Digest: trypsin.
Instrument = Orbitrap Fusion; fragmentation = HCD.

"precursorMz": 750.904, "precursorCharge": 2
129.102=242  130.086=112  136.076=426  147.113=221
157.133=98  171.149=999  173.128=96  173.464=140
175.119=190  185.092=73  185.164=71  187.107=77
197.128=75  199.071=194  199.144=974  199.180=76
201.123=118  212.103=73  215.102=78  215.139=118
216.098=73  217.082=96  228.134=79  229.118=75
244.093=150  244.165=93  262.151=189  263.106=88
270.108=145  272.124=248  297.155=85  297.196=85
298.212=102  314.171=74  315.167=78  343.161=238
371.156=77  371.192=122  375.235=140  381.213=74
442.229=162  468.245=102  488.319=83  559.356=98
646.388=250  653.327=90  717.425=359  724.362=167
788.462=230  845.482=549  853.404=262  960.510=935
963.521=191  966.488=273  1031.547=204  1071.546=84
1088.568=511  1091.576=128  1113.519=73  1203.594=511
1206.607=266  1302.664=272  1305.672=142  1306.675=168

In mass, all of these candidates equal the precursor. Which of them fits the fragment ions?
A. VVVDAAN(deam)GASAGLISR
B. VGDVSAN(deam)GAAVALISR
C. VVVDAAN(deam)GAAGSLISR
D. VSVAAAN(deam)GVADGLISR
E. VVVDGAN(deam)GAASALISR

Select E (VVVDGAN(deam)GAASALISR). Matched fragment ions of the b and y series: 9 for A, 7 for B, 9 for C, 5 for D and 16 for E.

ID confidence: almost certain, 99%
Identified fragments: y1+ = 175.12 | y2+ = 262.15 | y3+ = 375.24 | y4+ = 488.32 | y5+ = 559.36 | y6+ = 646.39 | y7+ = 717.43 | y8+ = 788.46 | y9+ = 845.48 | y10+ = 960.51 | y11+ = 1031.55 | y12+ = 1088.57 | y13+ = 1203.59 | y14+ = 1302.66 | b2+ = 199.14 | b3+ = 298.21 | y12-NH3+ = 1071.55 | a2+ = 171.15 | int(IS-CO) = 173.13 | int(VD-CO) = 187.11 | int(IS) = 201.12 | int(VD) = 215.10 | int(DGA) = 244.09 | int(VDG) = 272.12 | int(VVD) = 314.17 | int(VDGA) = 343.16 | int(VVDG) = 371.19